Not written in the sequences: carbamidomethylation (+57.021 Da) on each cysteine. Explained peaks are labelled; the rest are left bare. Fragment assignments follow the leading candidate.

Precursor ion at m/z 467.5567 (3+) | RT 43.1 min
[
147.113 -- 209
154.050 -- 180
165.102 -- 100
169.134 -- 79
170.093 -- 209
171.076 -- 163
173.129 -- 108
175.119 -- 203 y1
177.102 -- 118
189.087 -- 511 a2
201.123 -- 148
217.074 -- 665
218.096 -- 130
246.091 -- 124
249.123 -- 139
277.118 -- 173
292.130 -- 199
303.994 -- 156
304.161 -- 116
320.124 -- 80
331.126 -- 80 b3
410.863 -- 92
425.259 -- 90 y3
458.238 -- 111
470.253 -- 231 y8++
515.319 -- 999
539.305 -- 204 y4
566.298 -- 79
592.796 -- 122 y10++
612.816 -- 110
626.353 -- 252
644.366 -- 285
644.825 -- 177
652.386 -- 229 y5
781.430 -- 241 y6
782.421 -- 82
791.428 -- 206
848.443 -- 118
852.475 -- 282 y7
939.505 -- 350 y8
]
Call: SENMSAEINHLR
Posterior probability: 0.99
PTMs: none | Molecular formula: C56H93N19O21S | Mass error: -2.2 ppm | Explained intensity: 31% | Backbone bonds with an ion: 9 of 11 | Organism: Bos taurus | Neutral mass: 1399.648 Da
Looks chimeric with: SGFEPASLK/2 at m/z 468.24, with y1 147.113, b3 292.130, y5 515.319, y6 644.366, y7 791.428

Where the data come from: In terms of species, the sample is from Bos taurus. Protease for the digest: trypsin. The mass spectrometer used was Q Exactive, with HCD as the fragmentation method.